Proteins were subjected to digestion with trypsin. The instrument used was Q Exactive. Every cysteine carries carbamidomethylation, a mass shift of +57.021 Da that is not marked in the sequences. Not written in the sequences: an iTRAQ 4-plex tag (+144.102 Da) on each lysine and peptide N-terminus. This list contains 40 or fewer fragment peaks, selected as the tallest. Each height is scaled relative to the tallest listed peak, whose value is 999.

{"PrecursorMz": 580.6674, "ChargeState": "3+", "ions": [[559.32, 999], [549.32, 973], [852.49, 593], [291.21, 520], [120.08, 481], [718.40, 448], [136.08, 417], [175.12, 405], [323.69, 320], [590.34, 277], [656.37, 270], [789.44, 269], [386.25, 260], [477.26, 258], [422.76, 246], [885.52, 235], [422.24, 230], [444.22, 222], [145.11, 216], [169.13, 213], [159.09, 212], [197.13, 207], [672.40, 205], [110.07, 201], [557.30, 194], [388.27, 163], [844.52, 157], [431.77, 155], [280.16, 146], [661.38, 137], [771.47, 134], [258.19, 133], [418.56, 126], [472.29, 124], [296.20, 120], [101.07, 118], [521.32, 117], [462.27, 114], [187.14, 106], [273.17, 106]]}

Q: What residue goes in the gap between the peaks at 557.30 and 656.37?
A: Taking the difference yields 99.07, in agreement with valine (V), residue mass 99.07.

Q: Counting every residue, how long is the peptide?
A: 16 residues long.

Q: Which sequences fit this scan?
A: NAFLAGAVPVVLGPDR, confident, 99%

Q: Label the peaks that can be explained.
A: 120.08 immonium F, 145.11 tag ion, 175.12 y_1, 296.20 internal-VPV, 444.22 y_4, 477.26 b_3, 557.30 y_5, 590.34 b_4, 656.37 y_6, 661.38 b_5, 718.40 b_6, 789.44 b_7, 852.49 y_8

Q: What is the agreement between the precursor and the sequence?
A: The calculated m/z equals 580.6690; accordingly, the error equals -2.8 ppm.